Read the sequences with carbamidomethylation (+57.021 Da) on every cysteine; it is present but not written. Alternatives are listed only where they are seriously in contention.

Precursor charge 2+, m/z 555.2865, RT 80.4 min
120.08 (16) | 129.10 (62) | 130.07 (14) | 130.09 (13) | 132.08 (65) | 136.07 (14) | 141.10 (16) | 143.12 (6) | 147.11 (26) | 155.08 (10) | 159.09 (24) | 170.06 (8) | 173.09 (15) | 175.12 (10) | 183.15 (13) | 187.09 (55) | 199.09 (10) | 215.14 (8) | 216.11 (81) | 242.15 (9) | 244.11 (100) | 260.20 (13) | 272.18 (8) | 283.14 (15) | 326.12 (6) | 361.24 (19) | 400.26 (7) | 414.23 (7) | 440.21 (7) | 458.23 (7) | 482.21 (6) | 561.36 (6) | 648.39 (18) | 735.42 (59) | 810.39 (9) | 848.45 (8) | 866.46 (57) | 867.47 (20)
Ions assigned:
129.10 → y1-H2O
130.09 → y1-NH3
147.11 → y1
159.09 → imm W
215.14 → int. LT
216.11 → a2
244.11 → b2
260.20 → y2
272.18 → y5-H2O^2
361.24 → y3
561.36 → y5
648.39 → y6
735.42 → y7
848.45 → y8-H2O
866.46 → y8
Call: GWMSSSLTLK
Match confidence: very strong
Other contenders: -
PTMs: none | Formula: C49H80N12O15S | Precursor error: -0.2 ppm | Intensity explained: 59% | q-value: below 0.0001 | Order not fixed by the main ion series: G1-W2, S6-L7

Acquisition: Sample source (organism): Rattus norvegicus. Proteins were proteolysed with trypsin. Measurements were performed with Q Exactive as the instrument.